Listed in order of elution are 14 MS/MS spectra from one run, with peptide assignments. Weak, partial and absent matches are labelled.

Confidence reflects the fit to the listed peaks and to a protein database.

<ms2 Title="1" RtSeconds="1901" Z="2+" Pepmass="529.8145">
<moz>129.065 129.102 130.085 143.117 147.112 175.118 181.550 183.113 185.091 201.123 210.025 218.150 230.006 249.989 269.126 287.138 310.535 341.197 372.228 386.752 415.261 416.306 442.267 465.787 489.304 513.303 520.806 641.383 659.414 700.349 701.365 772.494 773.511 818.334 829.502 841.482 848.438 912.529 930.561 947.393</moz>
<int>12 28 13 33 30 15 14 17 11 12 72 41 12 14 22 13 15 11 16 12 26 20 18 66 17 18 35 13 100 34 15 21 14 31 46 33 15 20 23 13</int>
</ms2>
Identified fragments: no assignments
Sequences that fit: no confident match

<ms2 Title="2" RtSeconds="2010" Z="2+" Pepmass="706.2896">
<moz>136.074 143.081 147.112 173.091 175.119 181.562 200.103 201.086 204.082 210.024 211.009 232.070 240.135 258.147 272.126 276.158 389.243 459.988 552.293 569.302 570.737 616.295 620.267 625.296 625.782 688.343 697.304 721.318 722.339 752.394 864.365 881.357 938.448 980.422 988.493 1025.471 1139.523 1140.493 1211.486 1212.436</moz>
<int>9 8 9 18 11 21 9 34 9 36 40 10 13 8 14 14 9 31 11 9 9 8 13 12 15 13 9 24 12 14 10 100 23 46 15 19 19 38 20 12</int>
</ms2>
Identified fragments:
- immonium Y, 136.07
- a2, 173.09
- y1, 175.12
- b2, 201.09
- b3, 272.13
- y9^2, 570.74
- y5, 620.27
- y6, 721.32
- y7, 881.36
- y8, 980.42
- y10, 1211.49
Sequences that fit:
- AEAC[Carbamidomethyl]VC[Carbamidomethyl]TYN[Ammonia-loss]GQR [toss-up]
- AEAC[Carbamidomethyl]VC[Carbamidomethyl]TYNGQ[Ammonia-loss]R [long shot]
Positional isomers that this scan does not fully resolve.

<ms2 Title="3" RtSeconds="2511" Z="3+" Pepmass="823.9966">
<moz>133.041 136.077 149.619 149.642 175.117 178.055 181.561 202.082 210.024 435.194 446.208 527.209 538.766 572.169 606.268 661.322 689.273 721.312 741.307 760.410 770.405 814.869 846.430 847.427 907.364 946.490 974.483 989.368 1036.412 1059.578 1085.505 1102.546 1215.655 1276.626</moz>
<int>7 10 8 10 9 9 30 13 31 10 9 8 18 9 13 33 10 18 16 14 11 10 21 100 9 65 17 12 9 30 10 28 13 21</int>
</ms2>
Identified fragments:
- immonium Y, 136.08
- b3, 202.08
- y3, 435.19
- y5, 606.27
- y13^2, 741.31
- y8, 907.36
- b10, 989.37
- y9, 1036.41
Sequences that fit:
- SGGAPEC[Carbamidomethyl]AC[Carbamidomethyl]VPGYQEDAN[Deamidated]GNC[Carbamidomethyl]QK [very likely]
Elemental formula: C97H148N30O40S3
Taxon: Homo sapiens

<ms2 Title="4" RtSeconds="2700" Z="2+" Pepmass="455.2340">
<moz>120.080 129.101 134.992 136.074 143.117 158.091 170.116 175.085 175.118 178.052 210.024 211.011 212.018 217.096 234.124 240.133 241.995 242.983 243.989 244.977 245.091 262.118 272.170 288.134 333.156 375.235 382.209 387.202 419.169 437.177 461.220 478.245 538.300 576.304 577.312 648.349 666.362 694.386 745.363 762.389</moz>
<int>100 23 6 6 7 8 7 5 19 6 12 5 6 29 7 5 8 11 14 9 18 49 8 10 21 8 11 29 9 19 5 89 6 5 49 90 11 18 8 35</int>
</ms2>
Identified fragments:
- immonium F, 120.08
- y1-NH3, 158.09
- y1, 175.12
- a2, 234.12
- b2-NH3, 245.09
- b2, 262.12
- b3, 333.16
- y3, 375.24
- int AVCL, 387.20
- y4-NH3, 461.22
- y4, 478.25
- y5, 577.31
- y6, 648.35
- y7-NH3, 745.36
- y7, 762.39
Sequences that fit:
- FNAVCLSR [near certain]
Elemental formula: C39H64N12O11S
Taxon: Homo sapiens

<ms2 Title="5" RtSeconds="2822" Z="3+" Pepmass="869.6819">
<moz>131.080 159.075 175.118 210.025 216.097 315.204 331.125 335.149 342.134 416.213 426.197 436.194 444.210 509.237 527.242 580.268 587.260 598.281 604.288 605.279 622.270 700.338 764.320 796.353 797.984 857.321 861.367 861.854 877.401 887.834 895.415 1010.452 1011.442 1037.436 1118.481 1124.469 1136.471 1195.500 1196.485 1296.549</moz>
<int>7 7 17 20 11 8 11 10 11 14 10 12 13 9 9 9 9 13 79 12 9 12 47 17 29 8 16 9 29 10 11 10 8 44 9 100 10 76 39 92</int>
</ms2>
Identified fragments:
- y1, 175.12
- b2, 216.10
- y6, 622.27
- y8, 796.35
- y22^3, 797.98
- y9-H2O, 877.40
- y17^2, 887.83
- y9, 895.42
- y10, 1010.45
- y22^2, 1196.49
Sequences that fit:
- TNPEDIYPSNPTDDDVSSGSSSER with a calcium ion in place of two protons (+37.947 Da); the site is not settled [toss-up]

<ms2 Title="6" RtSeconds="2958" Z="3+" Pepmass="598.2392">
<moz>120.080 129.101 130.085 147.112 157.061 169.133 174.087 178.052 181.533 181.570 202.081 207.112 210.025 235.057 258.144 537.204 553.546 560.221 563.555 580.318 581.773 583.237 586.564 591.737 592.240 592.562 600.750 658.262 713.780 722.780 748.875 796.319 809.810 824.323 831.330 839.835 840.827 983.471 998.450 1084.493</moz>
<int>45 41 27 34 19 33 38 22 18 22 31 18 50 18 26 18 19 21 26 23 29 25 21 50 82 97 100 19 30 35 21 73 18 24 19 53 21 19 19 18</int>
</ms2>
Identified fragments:
- immonium F, 120.08
- y1-H2O, 129.10
- y1-NH3, 130.09
- y1, 147.11
- a2, 174.09
- b2, 202.08
- y2-H2O, 258.14
- y10-H2O^2, 591.74
- prec-H2O^3, 592.24
- prec-NH3^3, 592.56
- y10^2, 600.75
- y11^2, 658.26
- y12-H2O^2, 713.78
- y12^2, 722.78
- y13^2, 796.32
- y14-NH3^2, 831.33
- y14^2, 839.84
Sequences that fit:
- NSFEDPC[Carbamidomethyl]SLSVENEK + a calcium ion in place of two protons (+37.947 Da) (site open) [toss-up]

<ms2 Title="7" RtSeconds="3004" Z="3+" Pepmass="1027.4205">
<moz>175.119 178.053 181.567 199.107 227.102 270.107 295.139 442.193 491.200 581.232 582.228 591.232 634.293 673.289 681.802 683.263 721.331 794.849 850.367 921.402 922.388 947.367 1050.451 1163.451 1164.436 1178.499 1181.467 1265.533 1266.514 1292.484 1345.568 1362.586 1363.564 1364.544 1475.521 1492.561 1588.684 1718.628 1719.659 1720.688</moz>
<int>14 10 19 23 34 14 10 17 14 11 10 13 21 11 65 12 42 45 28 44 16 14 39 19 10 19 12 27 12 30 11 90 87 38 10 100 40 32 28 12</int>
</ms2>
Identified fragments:
- y1, 175.12
- int EP-CO, 199.11
- int EP, 227.10
- int PGD, 270.11
- int EPSQ, 442.19
- y10-NH3^2, 581.23
- b11^2, 582.23
- y5, 634.29
- y12-NH3^2, 673.29
- y12^2, 681.80
- y6, 721.33
- y14^2, 794.85
- y7, 850.37
- y8, 921.40
- b9, 947.37
- y9, 1050.45
- b11, 1163.45
- y10, 1178.50
- y11, 1265.53
- b12, 1292.48
- y12-NH3, 1345.57
- y12, 1362.59
- b14-NH3, 1475.52
- b14, 1492.56
- y14, 1588.68
- b16, 1718.63
Sequences that fit:
- C[Carbamidomethyl]PAPGDTQ[Ammonia-loss]HSEEAEPEPSQEAESGSWER [long shot]

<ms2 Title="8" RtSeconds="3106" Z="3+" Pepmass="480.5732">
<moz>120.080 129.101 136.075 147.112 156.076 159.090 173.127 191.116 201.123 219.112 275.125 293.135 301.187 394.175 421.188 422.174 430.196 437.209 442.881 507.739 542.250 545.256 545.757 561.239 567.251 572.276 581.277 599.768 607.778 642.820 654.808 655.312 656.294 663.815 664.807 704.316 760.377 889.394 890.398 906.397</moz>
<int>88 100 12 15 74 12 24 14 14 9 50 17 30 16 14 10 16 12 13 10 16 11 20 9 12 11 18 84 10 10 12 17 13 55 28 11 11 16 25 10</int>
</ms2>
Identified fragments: no assignments
Sequences that fit: no confident match

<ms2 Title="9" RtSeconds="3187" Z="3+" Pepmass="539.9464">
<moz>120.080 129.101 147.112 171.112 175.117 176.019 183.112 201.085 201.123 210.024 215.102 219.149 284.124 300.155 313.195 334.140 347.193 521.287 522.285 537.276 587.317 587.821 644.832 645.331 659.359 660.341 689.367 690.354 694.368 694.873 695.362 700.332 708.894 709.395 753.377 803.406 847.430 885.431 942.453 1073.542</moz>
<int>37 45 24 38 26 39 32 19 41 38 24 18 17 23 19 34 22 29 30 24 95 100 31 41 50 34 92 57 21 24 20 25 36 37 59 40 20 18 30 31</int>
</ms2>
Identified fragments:
- y1-H2O, 129.10
- y1, 147.11
- y5, 690.35
Sequences that fit:
- LVQEESQIEREEK at M+1 [toss-up]

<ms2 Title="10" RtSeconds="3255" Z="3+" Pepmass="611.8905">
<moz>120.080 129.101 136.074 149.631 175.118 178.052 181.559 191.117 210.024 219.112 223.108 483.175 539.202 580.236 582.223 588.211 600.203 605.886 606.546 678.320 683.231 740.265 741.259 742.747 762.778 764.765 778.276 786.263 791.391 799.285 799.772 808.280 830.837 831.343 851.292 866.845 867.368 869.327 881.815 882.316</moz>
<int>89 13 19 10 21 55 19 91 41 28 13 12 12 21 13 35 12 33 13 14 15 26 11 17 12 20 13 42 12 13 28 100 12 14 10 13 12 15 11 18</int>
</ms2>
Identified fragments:
- immonium F, 120.08
- immonium Y, 136.07
- y1, 175.12
- a2, 191.12
- b2, 219.11
- y5, 580.24
- y14^3, 588.21
- prec-H2O^3, 605.89
- y11^2, 683.23
- y6, 740.27
- y12^2, 764.77
- y13-NH3^2, 799.77
- y13^2, 808.28
- y7-H2O, 851.29
- y14^2, 881.82
- y14^2 iso1, 882.32
Sequences that fit:
- AFSYTEVEEC[Carbamidomethyl]GC[Carbamidomethyl]MGR and a calcium ion in place of two protons (+37.947 Da), position not fixed by the fragments [very likely]
Taxon: Homo sapiens

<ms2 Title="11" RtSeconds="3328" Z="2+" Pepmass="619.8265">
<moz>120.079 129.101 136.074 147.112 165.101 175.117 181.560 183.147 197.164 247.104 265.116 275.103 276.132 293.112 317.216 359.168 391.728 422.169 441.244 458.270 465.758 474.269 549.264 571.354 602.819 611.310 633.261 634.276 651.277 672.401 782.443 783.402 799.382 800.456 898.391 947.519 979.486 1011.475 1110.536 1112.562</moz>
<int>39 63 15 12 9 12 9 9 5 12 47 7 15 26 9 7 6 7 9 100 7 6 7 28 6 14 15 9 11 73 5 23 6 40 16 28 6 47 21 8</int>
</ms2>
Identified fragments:
- immonium F, 120.08
- y1-H2O, 129.10
- y1, 147.11
- y3, 317.22
- y5, 549.26
- prec-NH3^2, 611.31
- y8, 898.39
- y9, 1011.48
- y10, 1110.54
Sequences that fit:
- KVLDSFCEGLK [near certain]
Elemental formula: C55H91N13O17S
Taxon: Bos taurus

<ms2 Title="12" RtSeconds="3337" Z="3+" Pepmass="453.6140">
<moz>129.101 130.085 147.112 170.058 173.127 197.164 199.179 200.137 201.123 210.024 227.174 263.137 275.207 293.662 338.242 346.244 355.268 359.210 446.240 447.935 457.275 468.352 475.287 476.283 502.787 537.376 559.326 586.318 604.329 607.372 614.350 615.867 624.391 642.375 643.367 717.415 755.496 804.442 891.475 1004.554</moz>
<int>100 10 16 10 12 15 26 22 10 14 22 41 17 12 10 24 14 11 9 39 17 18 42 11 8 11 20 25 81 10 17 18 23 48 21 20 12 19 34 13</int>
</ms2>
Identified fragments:
- y1-H2O, 129.10
- y1-NH3, 130.09
- y1, 147.11
- b3-NH3, 338.24
- b3, 355.27
- y7^2, 359.21
- prec-NH3^3, 447.94
- y10^2, 502.79
- b5-H2O, 537.38
- y11^2, 559.33
- y12^2, 615.87
- y7, 717.42
- y8, 804.44
- y10, 1004.55
Sequences that fit:
- KLIVTSATLDAVK [near certain]
Elemental formula: C61H111N15O19
Taxon: Homo sapiens

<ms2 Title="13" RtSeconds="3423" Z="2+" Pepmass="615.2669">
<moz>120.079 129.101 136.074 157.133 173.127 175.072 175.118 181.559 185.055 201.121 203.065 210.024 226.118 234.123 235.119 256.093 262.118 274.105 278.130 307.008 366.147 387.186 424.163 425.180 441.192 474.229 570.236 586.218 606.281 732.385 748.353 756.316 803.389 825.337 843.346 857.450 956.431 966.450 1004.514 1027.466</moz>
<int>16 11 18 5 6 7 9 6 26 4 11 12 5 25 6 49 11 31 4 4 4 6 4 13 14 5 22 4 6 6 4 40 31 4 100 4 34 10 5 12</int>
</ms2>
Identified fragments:
- immonium Y, 136.07
- a2, 175.07
- y1, 175.12
- b2-H2O, 185.06
- b2, 203.07
- b3-H2O, 256.09
- b3, 274.11
- y2, 278.13
- b4, 387.19
- y3-NH3, 424.16
- y3, 441.19
- y4, 570.24
- y5, 756.32
- y6-H2O, 825.34
- y6, 843.35
- y7, 956.43
- y8, 1027.47
Sequences that fit:
- DSALSWEYCR [near certain]
Elemental formula: C53H76N14O18S
Taxon: Homo sapiens

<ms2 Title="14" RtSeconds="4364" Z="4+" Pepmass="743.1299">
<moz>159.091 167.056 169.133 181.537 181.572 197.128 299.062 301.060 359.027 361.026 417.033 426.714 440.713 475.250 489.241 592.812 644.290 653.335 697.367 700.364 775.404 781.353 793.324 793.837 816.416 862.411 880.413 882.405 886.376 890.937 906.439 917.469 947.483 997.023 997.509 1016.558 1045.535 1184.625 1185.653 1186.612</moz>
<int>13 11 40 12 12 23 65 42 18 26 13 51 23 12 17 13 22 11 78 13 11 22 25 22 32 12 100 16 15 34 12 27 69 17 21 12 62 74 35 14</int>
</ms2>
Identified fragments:
- int VP-CO, 169.13
- int VP, 197.13
- b8^2, 440.71
- b9^2, 489.24
- y11^2, 592.81
- y19^3, 697.37
- y14^2, 775.40
- b7, 781.35
- b8-H2O, 862.41
- b8, 880.41
- y16^2, 890.94
- y8, 917.47
- y17^2, 947.48
- y18^2, 997.02
- y9, 1016.56
- y19^2, 1045.54
- y11, 1184.63
Sequences that fit:
- VHKEDDGVPVICQVEHPAVTGNLQTQR [very likely]
Elemental formula: C126H205N39O42S
Taxon: Homo sapiens

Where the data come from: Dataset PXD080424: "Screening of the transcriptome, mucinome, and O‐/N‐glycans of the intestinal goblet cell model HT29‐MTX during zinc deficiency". organism=Homo sapiens. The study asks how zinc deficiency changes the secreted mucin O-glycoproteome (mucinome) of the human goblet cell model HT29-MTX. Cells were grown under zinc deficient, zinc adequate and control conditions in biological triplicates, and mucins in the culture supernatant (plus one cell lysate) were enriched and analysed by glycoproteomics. Digestion: trypsin. MS instrument: Orbitrap Eclipse | fragmentation: HCD.